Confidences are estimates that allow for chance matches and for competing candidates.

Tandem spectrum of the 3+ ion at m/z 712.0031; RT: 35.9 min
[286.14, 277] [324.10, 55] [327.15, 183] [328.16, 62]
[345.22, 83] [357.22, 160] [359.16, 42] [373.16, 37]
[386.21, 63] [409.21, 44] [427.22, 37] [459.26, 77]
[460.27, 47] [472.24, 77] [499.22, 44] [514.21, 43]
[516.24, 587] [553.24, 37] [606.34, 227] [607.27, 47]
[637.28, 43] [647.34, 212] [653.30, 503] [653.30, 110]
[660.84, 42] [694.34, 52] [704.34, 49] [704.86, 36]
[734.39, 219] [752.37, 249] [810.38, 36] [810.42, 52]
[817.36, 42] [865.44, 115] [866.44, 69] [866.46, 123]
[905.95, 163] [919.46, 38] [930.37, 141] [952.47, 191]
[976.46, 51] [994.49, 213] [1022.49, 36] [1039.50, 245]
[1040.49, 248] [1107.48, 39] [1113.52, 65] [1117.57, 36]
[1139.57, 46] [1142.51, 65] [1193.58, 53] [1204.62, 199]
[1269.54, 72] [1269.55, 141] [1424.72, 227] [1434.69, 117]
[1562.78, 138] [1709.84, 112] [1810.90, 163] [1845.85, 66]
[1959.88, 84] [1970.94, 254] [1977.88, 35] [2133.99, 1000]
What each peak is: 516.24 = y4+, 653.30 = y5+ +H, 327.15 = y5++, 752.37 = y6+ +V, 865.44 = y7+ +I, 994.49 = y8+ +E, 1204.62 = y10+ +PL, 1434.69 = y12+ +DD, 1562.78 = y13+ +K, 1709.84 = y14+ +F, 1810.90 = y15+ +T, 905.95 = y15++, 1970.94 = y16+ +C(+57.02), 324.10 = b2+ +YC(+57.02), 930.37 = b7+, 514.21 = b8++ +P, 1269.55 = b10+ +LE, 1959.88 = b16+, 499.22 = y4-NH3+, 2133.99 = parent+, 359.16 = int(KDD)
ID: YC(+57.02)TFKDDPLEIVHPEDR
Estimated confidence: 99%
Competing matches: none
PTMs: carbamidomethylation on C2
Formula: C94H140N24O31S
Monoisotopic mass: 2132.9837 Da
Backbone bonds with an ion: 13 of 16
From protein: PAS-family GGDEF/EAL protein (CCNA_00692, A0A0H3C5D0)
Protein's organism: Caulobacter vibrioides
Observed mass: 2132.987 Da
Order taken from the database: P14-D16
Likely also present: LGDVSSMQFNGLR [z=2] - 286.14 = b3+, 345.22 = y3+, 472.24 = b5+, 606.34 = y5+, 734.39 = y6+, 952.47 = y8+, 1039.50 = y9+

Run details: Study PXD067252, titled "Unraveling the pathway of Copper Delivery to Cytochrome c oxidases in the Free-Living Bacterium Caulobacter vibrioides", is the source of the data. Species: Caulobacter vibrioides NA1000. Experimental condition: strain: NA1000; material: whole cells. Enzyme used for proteolysis: trypsin. Instrument = timsTOF Pro.